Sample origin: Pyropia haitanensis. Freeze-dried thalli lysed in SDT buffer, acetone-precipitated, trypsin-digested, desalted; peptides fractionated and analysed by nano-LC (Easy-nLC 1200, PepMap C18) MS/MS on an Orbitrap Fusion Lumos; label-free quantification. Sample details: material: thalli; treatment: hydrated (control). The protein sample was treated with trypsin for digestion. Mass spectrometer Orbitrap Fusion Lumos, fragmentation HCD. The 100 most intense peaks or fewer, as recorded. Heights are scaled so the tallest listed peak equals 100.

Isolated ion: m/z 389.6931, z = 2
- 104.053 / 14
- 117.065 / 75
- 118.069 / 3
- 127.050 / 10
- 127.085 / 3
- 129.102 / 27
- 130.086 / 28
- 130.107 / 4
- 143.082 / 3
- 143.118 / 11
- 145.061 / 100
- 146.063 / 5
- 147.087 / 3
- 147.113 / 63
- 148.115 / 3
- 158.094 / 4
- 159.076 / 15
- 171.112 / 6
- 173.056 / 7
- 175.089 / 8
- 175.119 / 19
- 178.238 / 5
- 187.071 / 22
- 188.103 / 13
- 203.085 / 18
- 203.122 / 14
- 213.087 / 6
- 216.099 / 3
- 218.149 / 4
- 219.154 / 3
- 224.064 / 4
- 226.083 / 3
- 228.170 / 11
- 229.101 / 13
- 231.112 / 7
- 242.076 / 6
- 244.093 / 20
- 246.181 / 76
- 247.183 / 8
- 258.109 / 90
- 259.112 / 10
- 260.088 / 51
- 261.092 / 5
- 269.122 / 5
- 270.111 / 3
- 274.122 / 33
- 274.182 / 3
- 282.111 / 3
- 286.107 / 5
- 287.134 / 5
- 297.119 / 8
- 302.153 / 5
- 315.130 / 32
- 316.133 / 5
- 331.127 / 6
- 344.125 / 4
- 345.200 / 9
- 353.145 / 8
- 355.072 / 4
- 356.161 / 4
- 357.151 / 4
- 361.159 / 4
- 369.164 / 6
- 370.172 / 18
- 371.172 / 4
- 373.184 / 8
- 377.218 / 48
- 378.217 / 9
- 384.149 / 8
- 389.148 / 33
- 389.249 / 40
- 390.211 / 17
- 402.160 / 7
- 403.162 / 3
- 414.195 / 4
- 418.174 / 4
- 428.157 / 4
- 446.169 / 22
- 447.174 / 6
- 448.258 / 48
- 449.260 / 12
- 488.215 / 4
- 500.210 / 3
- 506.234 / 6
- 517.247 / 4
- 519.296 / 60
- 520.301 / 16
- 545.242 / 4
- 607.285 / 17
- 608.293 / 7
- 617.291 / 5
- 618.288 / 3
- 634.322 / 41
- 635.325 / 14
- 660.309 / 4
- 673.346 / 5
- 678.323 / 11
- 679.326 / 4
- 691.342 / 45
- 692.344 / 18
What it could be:
* SGDAAMVK (prob. 0.99)
Formula: C31H55N9O12S
Calculated monoisotopic mass: 777.3691 Da
Order taken from the database: none
Explained peaks:
m/z 147.113: y1
m/z 246.181: y2
m/z 377.218: y3
m/z 448.258: y4
m/z 519.296: y5
m/z 634.322: y6
m/z 691.342: y7
m/z 145.061: b2
m/z 260.088: b3
m/z 331.127: b4
m/z 402.160: b5
m/z 129.102: y1-18
m/z 130.086: y1-17
m/z 228.170: y2-18
m/z 617.291: y6-17
m/z 127.050: b2-18
m/z 242.076: b3-18
m/z 384.149: b5-18
m/z 117.065: a2
m/z 143.082: internal AA
m/z 159.076: internal DA-28
m/z 173.056: internal GD
m/z 175.089: internal AM-28
m/z 187.071: internal DA
m/z 203.085: internal AM
m/z 244.093: internal GDA
m/z 258.109: internal DAA
m/z 274.122: internal AAM
m/z 302.153: internal AMV
m/z 315.130: internal GDAA
m/z 389.148: internal DAAM
m/z 104.053: immonium M
m/z 118.069: a2 iso1
m/z 130.107: y1-18 iso1
m/z 146.063: b2 iso1
m/z 148.115: y1 iso1
m/z 247.183: y2 iso1
m/z 259.112: internal DAA iso1
m/z 261.092: b3 iso1
m/z 316.133: internal GDAA iso1
m/z 403.162: b5 iso1
m/z 449.260: y4 iso1
m/z 520.301: y5 iso1
m/z 618.288: y6-17 iso1
m/z 635.325: y6 iso1
m/z 692.344: y7 iso1